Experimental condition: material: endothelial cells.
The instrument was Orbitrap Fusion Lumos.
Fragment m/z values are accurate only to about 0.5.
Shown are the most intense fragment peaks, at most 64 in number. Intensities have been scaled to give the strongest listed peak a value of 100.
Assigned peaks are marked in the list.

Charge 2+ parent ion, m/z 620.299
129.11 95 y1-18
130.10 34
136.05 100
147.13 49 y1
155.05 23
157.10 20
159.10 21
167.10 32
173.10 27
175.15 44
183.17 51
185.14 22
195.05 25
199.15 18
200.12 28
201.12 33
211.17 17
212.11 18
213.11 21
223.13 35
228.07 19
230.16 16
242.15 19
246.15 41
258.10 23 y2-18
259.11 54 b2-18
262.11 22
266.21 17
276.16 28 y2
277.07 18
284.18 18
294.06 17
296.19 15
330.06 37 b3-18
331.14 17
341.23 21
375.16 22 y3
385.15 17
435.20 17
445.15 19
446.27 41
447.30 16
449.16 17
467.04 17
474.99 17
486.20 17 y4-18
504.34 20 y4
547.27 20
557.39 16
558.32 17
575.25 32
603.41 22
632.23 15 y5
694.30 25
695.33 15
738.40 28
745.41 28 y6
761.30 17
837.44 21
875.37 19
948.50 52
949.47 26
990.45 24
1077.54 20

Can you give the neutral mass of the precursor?
1238.583 Da. Working: subtract the proton mass 1.00728 from the m/z, then multiply by 2.

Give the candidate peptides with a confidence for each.
1. EM[Oxidation]AFIQEVEK - 0.99

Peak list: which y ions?
y1, y2, y3, y4, y5 and y6.

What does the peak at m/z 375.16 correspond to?
The ion y3 gives the peak at m/z 375.16; it corresponds to the last 3 residues (VEK), charge 1+.